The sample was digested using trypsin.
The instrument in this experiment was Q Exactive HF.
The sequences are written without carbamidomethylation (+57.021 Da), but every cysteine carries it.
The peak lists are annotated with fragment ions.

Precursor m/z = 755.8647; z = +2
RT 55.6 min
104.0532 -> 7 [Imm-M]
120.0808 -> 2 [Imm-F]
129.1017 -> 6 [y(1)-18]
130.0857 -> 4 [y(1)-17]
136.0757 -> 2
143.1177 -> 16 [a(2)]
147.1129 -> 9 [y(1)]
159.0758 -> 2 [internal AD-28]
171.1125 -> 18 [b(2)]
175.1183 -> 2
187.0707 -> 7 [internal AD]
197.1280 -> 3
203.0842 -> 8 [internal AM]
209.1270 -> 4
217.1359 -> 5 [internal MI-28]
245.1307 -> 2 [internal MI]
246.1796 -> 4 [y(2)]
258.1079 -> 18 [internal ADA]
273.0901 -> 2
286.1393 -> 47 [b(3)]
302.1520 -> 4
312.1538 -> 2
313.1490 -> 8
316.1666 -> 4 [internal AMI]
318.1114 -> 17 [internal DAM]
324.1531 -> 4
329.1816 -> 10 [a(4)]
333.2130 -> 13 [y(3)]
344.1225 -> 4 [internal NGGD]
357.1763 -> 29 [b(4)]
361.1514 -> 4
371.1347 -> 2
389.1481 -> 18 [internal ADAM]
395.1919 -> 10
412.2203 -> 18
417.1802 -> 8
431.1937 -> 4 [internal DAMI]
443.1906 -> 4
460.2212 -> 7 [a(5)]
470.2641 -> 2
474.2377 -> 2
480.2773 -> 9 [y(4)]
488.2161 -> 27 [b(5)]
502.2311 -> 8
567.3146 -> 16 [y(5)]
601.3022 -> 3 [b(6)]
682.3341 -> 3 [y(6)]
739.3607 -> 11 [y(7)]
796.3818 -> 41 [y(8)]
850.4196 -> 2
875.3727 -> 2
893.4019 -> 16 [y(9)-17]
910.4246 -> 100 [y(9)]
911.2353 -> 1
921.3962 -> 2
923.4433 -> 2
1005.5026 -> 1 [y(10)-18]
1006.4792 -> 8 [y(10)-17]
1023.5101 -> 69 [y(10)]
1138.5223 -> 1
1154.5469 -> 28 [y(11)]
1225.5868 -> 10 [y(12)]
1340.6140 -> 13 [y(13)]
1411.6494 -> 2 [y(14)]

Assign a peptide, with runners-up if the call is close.
VADAMINGGDSFSVK (99%)

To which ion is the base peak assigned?
The annotation at m/z 910.4246 is y(9), which stands for the last 9 residues (NGGDSFSVK), charge 1+.

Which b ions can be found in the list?
b2, b3, b4, b5 and b6.

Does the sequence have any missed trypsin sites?
Missed cleavages: none.